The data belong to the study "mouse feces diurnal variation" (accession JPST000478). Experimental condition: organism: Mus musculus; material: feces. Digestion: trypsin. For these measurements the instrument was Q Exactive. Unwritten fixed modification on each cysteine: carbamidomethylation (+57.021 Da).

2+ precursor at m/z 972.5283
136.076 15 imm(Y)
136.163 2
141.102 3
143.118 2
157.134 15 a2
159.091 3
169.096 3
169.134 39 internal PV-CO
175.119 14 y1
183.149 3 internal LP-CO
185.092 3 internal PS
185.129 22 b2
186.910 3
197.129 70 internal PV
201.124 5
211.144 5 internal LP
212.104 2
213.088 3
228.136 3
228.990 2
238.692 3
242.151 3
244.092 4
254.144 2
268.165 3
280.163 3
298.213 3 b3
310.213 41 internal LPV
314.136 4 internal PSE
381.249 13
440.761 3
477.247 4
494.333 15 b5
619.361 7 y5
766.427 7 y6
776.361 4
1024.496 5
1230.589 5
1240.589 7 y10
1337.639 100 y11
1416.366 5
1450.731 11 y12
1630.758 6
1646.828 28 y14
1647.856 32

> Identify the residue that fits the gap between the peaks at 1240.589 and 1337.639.
It works out to 97.050, which fits proline (P) (residue mass 97.053).

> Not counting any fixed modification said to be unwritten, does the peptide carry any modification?
No, none.

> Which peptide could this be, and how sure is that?
ALLPVLPSEEEFPYAIR
Match probability: 0.99
Not ruled out: none